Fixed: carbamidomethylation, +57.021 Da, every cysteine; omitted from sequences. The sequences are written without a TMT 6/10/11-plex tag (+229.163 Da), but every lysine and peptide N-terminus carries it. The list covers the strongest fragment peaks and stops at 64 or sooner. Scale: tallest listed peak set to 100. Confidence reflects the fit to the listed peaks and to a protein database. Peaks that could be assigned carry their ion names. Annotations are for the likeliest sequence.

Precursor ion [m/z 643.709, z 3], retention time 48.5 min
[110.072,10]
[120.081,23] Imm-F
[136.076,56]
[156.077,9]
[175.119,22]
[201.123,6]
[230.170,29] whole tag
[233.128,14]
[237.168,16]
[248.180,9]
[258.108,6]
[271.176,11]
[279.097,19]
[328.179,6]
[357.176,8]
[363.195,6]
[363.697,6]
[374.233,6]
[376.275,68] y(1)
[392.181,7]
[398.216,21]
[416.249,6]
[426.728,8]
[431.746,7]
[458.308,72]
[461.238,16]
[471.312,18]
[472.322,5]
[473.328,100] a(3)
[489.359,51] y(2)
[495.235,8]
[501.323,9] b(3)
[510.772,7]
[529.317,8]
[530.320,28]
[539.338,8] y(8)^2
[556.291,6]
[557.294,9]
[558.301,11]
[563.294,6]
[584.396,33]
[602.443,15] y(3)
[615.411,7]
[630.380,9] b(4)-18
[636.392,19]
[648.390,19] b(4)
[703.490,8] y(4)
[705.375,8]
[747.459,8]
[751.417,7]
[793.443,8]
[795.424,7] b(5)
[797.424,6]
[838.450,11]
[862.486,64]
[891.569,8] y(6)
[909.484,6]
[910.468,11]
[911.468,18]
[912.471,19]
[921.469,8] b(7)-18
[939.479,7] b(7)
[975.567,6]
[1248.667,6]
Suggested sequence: GTLFM[Oxidation]GSVSTTLLK
Estimated confidence: 99%
Alternative assignments: n/a
PTMs: oxidation on M5; Calculated mass: 1928.1058 Da; Cleavages seen: 10 of 13; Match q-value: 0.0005; Protein: Universal stress protein (DQK91_17600, A0A6P1ZC84); Protein's organism: Oceanidesulfovibrio marinus; Measured neutral mass: 1928.105 Da

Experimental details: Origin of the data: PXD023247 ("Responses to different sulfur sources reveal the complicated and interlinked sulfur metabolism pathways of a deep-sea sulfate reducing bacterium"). Sample organism: Oceanidesulfovibrio marinus. Sample conditions: run type: fraction series; strain: CS1; material: cells. Peptides were generated by digestion with trypsin. The instrument was Q Exactive Plus, and the fragmentation method was HCD.